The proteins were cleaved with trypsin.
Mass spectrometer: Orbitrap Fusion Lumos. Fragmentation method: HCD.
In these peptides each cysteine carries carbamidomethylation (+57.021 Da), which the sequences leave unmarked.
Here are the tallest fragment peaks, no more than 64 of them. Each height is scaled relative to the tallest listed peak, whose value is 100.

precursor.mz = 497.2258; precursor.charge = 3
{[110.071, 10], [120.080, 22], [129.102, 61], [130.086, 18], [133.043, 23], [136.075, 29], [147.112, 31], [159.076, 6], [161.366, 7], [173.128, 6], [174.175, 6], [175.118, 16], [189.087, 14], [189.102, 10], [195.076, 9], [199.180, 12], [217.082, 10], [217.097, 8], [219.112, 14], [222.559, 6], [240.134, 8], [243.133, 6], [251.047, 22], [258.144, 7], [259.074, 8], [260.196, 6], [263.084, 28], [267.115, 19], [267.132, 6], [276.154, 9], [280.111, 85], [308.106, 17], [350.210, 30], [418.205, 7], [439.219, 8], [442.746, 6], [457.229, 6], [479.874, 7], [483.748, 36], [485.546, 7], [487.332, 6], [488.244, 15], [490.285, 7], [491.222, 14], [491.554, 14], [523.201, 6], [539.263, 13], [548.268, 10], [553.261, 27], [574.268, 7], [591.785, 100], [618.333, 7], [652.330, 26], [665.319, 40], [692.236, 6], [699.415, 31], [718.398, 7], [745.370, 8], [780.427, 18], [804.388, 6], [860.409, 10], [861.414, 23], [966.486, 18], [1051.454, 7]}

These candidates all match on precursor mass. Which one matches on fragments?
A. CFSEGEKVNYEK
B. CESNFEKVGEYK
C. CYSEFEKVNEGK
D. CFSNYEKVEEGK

Answer: A
Matched b and y ions by option: 13 for A, 4 for B, 2 for C and 5 for D.

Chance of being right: 99%
Ion assignments:
  120.080 imm. F
  129.102 y1-H2O
  130.086 y1-NH3
  133.043 a1
  136.075 imm. Y
  147.112 y1
  189.087 int. SE-CO
  217.082 int. SE
  258.144 y2-H2O
  276.154 y2
  280.111 a2
  308.106 b2
  439.219 y3
  483.748 y8++
  491.222 p-H2O+++
  491.554 p-NH3+++
  539.263 y9-H2O++
  548.268 y9++
  553.261 y4
  591.785 y10++
  652.330 y5
  665.319 y11++
  692.236 b6-H2O
  780.427 y6
  966.486 y8
  1051.454 b9